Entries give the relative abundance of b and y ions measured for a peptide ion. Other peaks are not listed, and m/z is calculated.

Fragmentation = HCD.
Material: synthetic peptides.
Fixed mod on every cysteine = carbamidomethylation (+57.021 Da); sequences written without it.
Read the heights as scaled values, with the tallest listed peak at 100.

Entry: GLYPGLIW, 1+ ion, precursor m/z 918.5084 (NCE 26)
205.097 1 y1
318.181 4 y2
334.176 3 b3
431.229 4 b4
488.250 5 b5
585.340 100 y5
601.334 39 b6
714.419 33 b7
748.403 16 y6

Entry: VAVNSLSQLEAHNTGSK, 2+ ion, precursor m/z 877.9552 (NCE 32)
147.113 7 y1
171.113 73 b2
234.145 9 y2
270.181 21 b3
291.166 19 y3
384.224 9 b4
392.214 21 y4
471.256 13 b5
506.257 37 y5
584.340 7 b6
586.289 9 y11²⁺
642.831 6 y12²⁺
643.316 57 y6
671.372 3 b7
682.352 3 b13²⁺
686.347 13 y13²⁺
714.353 54 y7
743.368 25 y14²⁺
792.902 21 y15²⁺
799.431 3 b8
828.421 10 y16²⁺
843.396 52 y8
912.515 3 b9
956.480 48 y9
1041.557 3 b10
1084.538 24 y10
1171.570 100 y11
1249.654 4 b12
1284.654 25 y12
1363.696 3 b13
1371.686 25 y13
1464.744 1 b14
1485.729 19 y14
1584.798 4 y15

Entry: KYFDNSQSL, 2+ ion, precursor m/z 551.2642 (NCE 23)
132.102 46 y1
219.134 99 y2
292.166 8 b2
347.193 5 y3
378.172 7 b6²⁺
434.225 2 y4
439.234 14 b3
442.201 7 b7²⁺
485.717 40 b8²⁺
548.267 2 y5
554.261 10 b4
663.294 5 y6
668.304 11 b5
755.336 16 b6
810.363 5 y7
883.394 100 b7
970.427 58 b8

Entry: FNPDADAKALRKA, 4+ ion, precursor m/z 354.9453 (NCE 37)
218.150 10 y2
244.171 5 y4²⁺
262.119 10 b2
279.690 10 y5²⁺
343.737 14 y6²⁺
374.251 12 y3
379.256 12 y7²⁺
436.769 5 y8²⁺
472.288 3 y9²⁺
487.335 45 y4
529.801 3 y10²⁺
558.372 100 y5
686.467 19 y6
757.504 11 y7
872.531 7 y8

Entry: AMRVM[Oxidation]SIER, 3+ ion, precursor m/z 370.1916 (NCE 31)
175.119 100 y1
180.097 6 b3²⁺
203.085 3 b2
304.162 79 y2
359.186 30 b3
403.207 6 b7²⁺
417.246 39 y3
453.745 61 y7²⁺
458.254 24 b4
504.278 91 y4
519.265 79 y8²⁺
605.290 6 b5
651.313 6 y5
692.322 6 b6
750.381 6 y6

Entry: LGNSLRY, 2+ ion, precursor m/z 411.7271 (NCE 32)
171.113 12 b2
182.081 5 y1
285.156 1 b3
338.182 8 y2
451.266 11 y3
538.298 18 y4
652.341 34 y5
709.363 100 y6

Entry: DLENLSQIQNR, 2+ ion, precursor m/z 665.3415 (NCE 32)
175.119 6 y1
229.118 33 b2
289.162 12 y2
358.161 13 b3
417.220 28 y3
472.204 13 b4
530.305 25 y4
585.288 13 b5
658.363 27 y5
672.320 1 b6
745.395 100 y6
858.479 26 y7
972.522 37 y8
1101.565 16 y9

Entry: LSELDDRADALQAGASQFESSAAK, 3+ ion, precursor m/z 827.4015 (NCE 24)
147.113 14 y1
201.123 14 b2
218.150 7 y2
289.187 7 y3
330.166 11 b3
376.219 11 y4
463.251 18 y5
477.730 7 y9²⁺
508.238 4 b9²⁺
513.249 7 y10²⁺
541.759 7 y11²⁺
543.757 14 b10²⁺
577.278 14 y12²⁺
592.294 25 y6
600.299 21 b11²⁺
641.307 11 y13²⁺
664.328 54 b12²⁺
673.304 4 b6
699.847 36 b13²⁺
728.357 29 b14²⁺
739.362 46 y7
763.876 11 b15²⁺
807.392 7 b16²⁺
867.421 29 y8
954.453 75 y9
1015.469 11 b9
1019.477 18 y20²⁺
1025.490 29 y10
1076.019 14 y21²⁺
1082.511 100 y11
1086.506 43 b10
1140.541 11 y22²⁺
1153.548 64 y12
1184.057 11 y23²⁺
1199.590 54 b11
1281.607 14 y13
1327.649 25 b12
1398.686 11 b13
1455.707 4 b14

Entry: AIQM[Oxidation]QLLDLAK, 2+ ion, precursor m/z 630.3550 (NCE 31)
147.113 100 y1
185.128 50 b2
218.150 48 y2
313.187 41 b3
331.234 38 y3
446.261 74 y4
460.222 16 b4
474.265 9 y8²⁺
538.294 55 y9²⁺
559.345 67 y5
588.281 9 b5
594.836 9 y10²⁺
672.429 52 y6
701.365 10 b6
800.488 48 y7
947.523 78 y8
1075.582 50 y9